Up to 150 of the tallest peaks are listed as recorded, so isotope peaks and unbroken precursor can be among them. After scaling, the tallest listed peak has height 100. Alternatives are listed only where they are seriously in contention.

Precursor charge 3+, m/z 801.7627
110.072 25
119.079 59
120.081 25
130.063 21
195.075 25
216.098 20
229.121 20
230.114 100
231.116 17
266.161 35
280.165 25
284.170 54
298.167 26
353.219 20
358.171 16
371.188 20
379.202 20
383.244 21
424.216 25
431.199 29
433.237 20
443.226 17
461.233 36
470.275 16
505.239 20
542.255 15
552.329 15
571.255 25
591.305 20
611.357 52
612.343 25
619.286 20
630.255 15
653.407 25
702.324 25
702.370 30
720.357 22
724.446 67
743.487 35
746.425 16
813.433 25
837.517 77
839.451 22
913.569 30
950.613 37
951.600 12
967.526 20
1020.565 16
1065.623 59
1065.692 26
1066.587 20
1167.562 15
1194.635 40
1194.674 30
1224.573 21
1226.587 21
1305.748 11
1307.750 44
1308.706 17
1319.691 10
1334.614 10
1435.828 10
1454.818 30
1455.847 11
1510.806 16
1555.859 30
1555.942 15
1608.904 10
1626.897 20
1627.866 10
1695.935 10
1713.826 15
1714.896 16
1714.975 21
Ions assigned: 110.072 (imm(H)) | 120.081 (imm(F)) | 230.114 (b2) | 231.116 (b2 13C) | 266.161 (y2-H2O) | 284.170 (y2) | 383.244 (y3) | 611.357 (y5) | 724.446 (y6) | 837.517 (y7) | 950.613 (y8) | 1065.623 (y9) | 1194.674 (y10) | 1307.750 (y11) | 1454.818 (y12) | 1555.859 (y13) | 1608.904 (y14-H2O) | 1626.897 (y14) | 1695.935 (y15-H2O)
Call: TQPSLYSATFLEDIIIDLVHK
ID confidence: probable, 90%
Not ruled out: n/a
Mods: none
Monoisotopic mass: 2402.2733 Da
Precursor error: -2.9 ppm
Share of listed intensity explained: 39%
Bond coverage: 13 of 20
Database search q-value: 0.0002

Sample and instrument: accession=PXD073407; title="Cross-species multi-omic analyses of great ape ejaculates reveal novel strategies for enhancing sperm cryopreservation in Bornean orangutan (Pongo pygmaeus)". Organisms in this study: Pan troglodytes and Pongo pygmaeus. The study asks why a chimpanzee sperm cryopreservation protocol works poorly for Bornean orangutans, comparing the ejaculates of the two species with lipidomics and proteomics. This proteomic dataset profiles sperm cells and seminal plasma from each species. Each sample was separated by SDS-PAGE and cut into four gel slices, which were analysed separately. Conditions of this sample: material: sperm cells. The peptides result from digestion with trypsin. For these measurements the instrument was Orbitrap Fusion.